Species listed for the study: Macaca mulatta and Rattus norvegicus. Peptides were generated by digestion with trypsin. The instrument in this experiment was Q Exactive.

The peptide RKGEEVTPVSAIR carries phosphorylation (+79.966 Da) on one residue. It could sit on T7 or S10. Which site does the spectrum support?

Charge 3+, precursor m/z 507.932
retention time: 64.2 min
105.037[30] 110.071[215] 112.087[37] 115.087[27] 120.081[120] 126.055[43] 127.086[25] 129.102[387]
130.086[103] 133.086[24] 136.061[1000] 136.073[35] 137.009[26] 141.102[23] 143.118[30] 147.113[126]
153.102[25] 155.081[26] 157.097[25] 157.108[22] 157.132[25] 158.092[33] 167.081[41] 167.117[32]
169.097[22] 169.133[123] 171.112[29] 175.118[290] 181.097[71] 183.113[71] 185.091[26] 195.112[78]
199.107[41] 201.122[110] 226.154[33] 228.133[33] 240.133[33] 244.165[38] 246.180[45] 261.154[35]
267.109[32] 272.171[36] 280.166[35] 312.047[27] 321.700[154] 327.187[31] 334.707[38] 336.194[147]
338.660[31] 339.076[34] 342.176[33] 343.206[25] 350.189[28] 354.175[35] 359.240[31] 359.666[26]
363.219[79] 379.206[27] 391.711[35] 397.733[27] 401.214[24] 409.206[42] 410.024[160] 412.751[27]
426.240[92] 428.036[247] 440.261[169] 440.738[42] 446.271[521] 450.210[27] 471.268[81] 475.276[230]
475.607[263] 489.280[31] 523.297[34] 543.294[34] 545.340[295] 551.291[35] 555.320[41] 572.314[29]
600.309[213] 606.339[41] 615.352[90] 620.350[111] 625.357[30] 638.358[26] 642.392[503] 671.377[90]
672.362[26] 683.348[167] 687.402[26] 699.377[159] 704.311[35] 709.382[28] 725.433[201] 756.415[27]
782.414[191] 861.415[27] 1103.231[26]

Position of the modification: T7. Written out: RKGEEVT(ph)PVSAIR. On the basis of y4 at 446.271, y5 at 545.340 and y6 at 642.392, the site that fits is T7, not S10.

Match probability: 0.99
Marked peaks:
446.271: y4
642.392: y6
545.340: y5
175.118: y1
475.607: prec-H3PO4+++ M+1
475.276: prec-H3PO4+++
600.309: b5
725.433: y7-H3PO4
782.414: b7-H3PO4
683.348: y12++
699.377: b6
321.700: y6++
471.268: b4
363.219: y7-H3PO4++
112.087: immonium R-NH3
391.711: b7-H3PO4++
158.092: y1-NH3
359.240: y3
572.314: a5
350.189: b6++
412.751: y8-H3PO4++
157.108: y1-H2O